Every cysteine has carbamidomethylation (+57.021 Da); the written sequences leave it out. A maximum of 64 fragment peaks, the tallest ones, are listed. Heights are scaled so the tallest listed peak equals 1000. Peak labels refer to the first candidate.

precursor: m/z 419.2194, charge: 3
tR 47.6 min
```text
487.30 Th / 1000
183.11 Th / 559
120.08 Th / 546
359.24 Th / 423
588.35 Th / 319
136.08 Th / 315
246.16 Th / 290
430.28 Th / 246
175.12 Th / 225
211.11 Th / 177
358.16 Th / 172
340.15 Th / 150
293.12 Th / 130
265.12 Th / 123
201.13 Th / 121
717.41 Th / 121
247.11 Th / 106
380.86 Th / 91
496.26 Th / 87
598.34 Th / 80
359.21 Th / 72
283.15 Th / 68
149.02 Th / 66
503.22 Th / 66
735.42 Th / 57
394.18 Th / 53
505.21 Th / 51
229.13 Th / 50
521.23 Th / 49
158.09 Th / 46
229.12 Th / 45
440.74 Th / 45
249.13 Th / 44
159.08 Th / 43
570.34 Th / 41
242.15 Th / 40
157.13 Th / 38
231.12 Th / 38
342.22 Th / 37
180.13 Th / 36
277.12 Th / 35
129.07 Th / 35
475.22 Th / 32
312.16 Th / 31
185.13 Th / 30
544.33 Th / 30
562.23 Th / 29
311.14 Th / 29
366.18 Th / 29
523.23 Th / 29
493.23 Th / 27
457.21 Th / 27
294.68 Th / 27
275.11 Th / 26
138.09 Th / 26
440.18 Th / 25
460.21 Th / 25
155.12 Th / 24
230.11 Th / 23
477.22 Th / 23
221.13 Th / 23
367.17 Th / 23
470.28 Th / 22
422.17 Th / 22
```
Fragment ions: 120.08: F immonium; 129.07: GA internal; 136.08: Y immonium; 157.13: AL-CO internal; 158.09: y1-NH3; 159.08: TG internal; 175.12: y1; 180.13: y3(2+); 185.13: AL internal; 201.13: a2; 211.11: b2-H2O; 221.13: FT-CO internal; 229.12: b2; 229.13: y2-NH3; 230.11: TGA internal; 231.12: FT-H2O internal; 242.15: GAL internal; 246.16: y2; 249.13: FT internal; 265.12: EY-CO internal; 275.11: EY-H2O internal; 283.15: YF-CO internal; 293.12: EY internal; 294.68: y6(2+); 311.14: YF internal; 340.15: b3-H2O; 342.22: y3-NH3; 358.16: b3; 359.21: y7-H2O(2+); 359.24: y3; 422.17: EYF-H2O internal; 430.28: y4; 440.18: EYF internal; 440.74: y8-H2O(2+); 470.28: y5-NH3; 487.30: y5; 493.23: a4; 503.22: b4-H2O; 521.23: b4; 570.34: y6-H2O; 588.35: y6; 717.41: y7-H2O; 735.42: y7
Shortlist:
* EVEYFTGALAR [confident]
Mods: none
Formula: C57H86N14O18
Error: +9.5 ppm
Share of listed intensity explained: 79%
Backbone bonds with an ion: 9 of 10
Source protein: DNA oxidative demethylase ALKBH2 (ALKBH2, Q6NS38)
Residues: 88-98
Neutral mass: 1254.636 Da
Order not fixed by the main ion series: E1-V2

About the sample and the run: Sample source (organism): Homo sapiens. enzyme=trypsin. Ions fragmented via HCD.